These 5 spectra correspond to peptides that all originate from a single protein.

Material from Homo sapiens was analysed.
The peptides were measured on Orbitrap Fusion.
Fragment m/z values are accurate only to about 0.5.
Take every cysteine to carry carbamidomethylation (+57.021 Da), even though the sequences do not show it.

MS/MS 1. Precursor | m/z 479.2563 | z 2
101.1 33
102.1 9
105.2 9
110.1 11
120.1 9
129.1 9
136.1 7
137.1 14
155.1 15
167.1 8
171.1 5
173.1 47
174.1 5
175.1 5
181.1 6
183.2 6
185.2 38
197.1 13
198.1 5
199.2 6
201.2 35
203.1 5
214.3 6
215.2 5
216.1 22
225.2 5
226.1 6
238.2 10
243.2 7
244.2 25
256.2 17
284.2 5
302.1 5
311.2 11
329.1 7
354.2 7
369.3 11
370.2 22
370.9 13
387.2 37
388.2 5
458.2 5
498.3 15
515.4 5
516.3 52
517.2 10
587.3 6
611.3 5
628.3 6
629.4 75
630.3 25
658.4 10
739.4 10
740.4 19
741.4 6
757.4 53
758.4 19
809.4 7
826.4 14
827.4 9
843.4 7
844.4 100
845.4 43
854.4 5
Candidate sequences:
- ISQLEMAR[Label:13C(6)15N(4)] (99%)
Peak assignments: 185.2 [y1], 256.2 [y2], 387.2 [y3], 516.3 [y4], 629.4 [y5], 757.4 [y6], 844.4 [y7], 201.2 [b2], 329.1 [b3], 167.1 [y1-H2O], 238.2 [y2-H2O], 369.3 [y3-H2O], 498.3 [y4-H2O], 611.3 [y5-H2O], 739.4 [y6-H2O], 740.4 [y6-NH3], 826.4 [y7-H2O], 183.2 [b2-H2O], 311.2 [b3-H2O], 173.1 [a2], 370.2 [y3-NH3 or y6-H2O++], 388.2 [y3 isotope], 517.2 [y4 isotope], 630.3 [y5 isotope], 741.4 [y6-NH3 isotope], 758.4 [y6 isotope], 827.4 [y7-H2O isotope], 845.4 [y7 isotope]

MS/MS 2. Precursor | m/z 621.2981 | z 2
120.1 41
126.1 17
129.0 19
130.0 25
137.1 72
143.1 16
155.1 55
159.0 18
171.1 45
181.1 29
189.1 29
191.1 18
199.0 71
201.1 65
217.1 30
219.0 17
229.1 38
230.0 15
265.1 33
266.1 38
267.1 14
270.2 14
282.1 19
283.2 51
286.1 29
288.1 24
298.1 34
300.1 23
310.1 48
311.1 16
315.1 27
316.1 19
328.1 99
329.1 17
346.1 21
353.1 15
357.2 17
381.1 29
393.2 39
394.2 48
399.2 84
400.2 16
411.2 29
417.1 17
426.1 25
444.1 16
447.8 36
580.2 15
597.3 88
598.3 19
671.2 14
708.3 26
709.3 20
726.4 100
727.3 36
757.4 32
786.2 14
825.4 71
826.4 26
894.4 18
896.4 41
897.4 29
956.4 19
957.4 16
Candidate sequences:
- ESEAVEWQQK[Label:13C(6)15N(2)] (99%)
Peak assignments: 155.1 [y1], 283.2 [y2], 411.2 [y3], 597.3 [y4], 726.4 [y5], 825.4 [y6], 896.4 [y7], 217.1 [b2], 346.1 [b3], 417.1 [b4], 137.1 [y1-H2O], 265.1 [y2-H2O], 393.2 [y3-H2O], 708.3 [y5-H2O], 199.0 [b2-H2O], 328.1 [b3-H2O], 399.2 [b4-H2O], 189.1 [a2], 159.0 [imm. W], 400.2 [b4-H2O isotope], 598.3 [y4 isotope], 727.3 [y5 isotope], 826.4 [y6 isotope], 897.4 [y7 isotope]

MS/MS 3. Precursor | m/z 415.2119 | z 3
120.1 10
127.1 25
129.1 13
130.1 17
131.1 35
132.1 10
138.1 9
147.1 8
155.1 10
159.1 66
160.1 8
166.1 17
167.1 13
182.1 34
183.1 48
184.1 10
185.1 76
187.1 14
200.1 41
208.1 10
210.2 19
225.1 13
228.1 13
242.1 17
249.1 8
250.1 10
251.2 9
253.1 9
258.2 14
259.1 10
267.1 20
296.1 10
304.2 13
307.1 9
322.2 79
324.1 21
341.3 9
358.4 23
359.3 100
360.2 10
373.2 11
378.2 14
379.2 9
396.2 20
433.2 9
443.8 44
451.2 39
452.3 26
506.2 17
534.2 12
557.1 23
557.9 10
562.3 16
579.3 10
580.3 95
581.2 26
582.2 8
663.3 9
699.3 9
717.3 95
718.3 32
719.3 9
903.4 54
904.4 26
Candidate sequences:
- IQVWHEEHR[Label:13C(6)15N(4)] (99%)
Peak assignments: 185.1 [y1], 322.2 [y2], 451.2 [y3], 580.3 [y4], 717.3 [y5], 359.3 [y5++], 903.4 [y6], 242.1 [b2], 341.3 [b3], 304.2 [y2-H2O], 433.2 [y3-H2O], 225.1 [b2-NH3], 159.1 [imm. W], 581.2 [y4 isotope], 718.3 [y5 isotope], 904.4 [y6 isotope]

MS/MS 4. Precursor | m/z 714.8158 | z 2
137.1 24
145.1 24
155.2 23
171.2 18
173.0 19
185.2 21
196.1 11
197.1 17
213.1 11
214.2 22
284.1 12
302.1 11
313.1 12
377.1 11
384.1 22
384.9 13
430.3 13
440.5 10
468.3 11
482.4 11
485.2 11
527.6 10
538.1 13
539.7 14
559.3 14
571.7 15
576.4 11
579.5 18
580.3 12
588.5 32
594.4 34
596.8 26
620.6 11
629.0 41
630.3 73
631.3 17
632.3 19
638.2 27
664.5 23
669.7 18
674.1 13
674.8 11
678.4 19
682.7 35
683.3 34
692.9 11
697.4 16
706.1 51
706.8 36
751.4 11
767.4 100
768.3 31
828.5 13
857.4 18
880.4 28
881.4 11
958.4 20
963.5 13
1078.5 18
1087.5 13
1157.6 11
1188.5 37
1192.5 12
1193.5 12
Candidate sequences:
- TANDM[Oxidation]IHAENMR[Label:13C(6)15N(4)] (99%)
Peak assignments: 185.2 [y1], 430.3 [y3], 559.3 [y4], 630.3 [y5], 767.4 [y6], 880.4 [y7], 629.0 [y10++], 664.5 [y11++], 173.0 [b2], 155.2 [b2-H2O], 145.1 [a2], 384.1 [b4-H2O or y6++], 706.1 [precursor-H2O++], 631.3 [y5 isotope], 768.3 [y6 isotope], 881.4 [y7 isotope]

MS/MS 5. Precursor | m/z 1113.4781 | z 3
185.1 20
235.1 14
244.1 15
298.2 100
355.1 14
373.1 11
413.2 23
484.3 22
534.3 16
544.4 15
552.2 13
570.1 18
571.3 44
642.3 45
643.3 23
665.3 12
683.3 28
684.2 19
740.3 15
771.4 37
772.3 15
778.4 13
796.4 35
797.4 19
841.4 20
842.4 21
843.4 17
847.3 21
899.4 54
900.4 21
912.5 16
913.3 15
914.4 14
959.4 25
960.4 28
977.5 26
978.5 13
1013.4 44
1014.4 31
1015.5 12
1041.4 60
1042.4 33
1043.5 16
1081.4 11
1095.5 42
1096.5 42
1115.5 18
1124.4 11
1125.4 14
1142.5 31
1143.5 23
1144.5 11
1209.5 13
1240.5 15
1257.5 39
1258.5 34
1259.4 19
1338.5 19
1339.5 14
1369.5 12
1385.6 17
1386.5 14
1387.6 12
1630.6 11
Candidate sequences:
- TAM[Oxidation]STPHVAEPAENEQDEQDENGAEASADLR[Label:13C(6)15N(4)] (98%)
Peak assignments: 185.1 [y1], 298.2 [y2], 413.2 [y3], 484.3 [y4], 571.3 [y5], 642.3 [y6], 771.4 [y7], 842.4 [y8], 899.4 [y9], 1013.4 [y10], 1142.5 [y11], 1257.5 [y12], 1385.6 [y13], 841.4 [b8], 912.5 [b9], 1209.5 [b12], 1338.5 [b13], 977.5 [b18++], 1124.4 [y11-H2O], 1125.4 [y11-NH3], 1041.4 [b10 or b19++], 643.3 [y6 isotope], 772.3 [y7 isotope], 900.4 [y9 isotope], 1014.4 [y10 isotope], 1143.5 [y11 isotope], 1258.5 [y12 isotope], 1339.5 [b13 isotope], 1386.5 [y13 isotope]

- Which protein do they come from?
  Moesin (MSN, P26038).

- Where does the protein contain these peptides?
  IQVWHEEHR (172-180), ISQLEMAR (428-435), ESEAVEWQQK (439-448), TAMSTPHVAEPAENEQDEQDENGAEASADLR (465-495), TANDMIHAENMR (539-550).

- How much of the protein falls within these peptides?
  70 of 577 residues covered (12%).